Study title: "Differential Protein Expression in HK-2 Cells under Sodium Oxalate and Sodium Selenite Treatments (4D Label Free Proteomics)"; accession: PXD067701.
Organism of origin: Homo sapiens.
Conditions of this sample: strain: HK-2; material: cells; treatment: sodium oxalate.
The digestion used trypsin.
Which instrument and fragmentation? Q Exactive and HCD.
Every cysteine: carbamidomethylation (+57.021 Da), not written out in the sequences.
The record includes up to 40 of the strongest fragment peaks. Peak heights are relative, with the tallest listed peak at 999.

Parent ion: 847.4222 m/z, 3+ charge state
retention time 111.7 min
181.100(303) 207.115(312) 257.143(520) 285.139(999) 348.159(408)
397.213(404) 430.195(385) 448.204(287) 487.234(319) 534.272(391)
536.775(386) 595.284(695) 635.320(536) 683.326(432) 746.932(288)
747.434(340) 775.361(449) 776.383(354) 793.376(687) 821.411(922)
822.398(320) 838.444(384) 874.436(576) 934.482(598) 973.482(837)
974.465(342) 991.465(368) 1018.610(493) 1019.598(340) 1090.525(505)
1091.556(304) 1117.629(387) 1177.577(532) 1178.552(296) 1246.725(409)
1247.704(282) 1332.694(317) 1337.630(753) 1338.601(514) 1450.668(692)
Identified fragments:
257.14 → a2
285.14 → b2
397.21 → y3
430.20 → b3-H2O
448.20 → b3
487.23 → b8-H2O 2+
534.27 → y4
536.78 → b9-H2O 2+
635.32 → y5
775.36 → b6-H2O
793.38 → b6
821.41 → y6
874.44 → y14 2+
934.48 → y7
973.48 → y16 2+
991.47 → b8
1090.53 → b9
1177.58 → y9
1337.63 → y10
1450.67 → y11
Top hit: HFYFPTPTVLCNEIWTHSYK
ID confidence: confident
Mods: only the fixed ones | Elemental formula: C121H166N28O31S | Precursor mass error: +17.8 ppm | Explained intensity: 60% | Backbone bonds with an ion: 13 of 19 | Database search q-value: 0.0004 | Protein: Folate receptor alpha (FOLR1, P15328) | Position in protein: 179-198 | Measured neutral mass: 2539.245 Da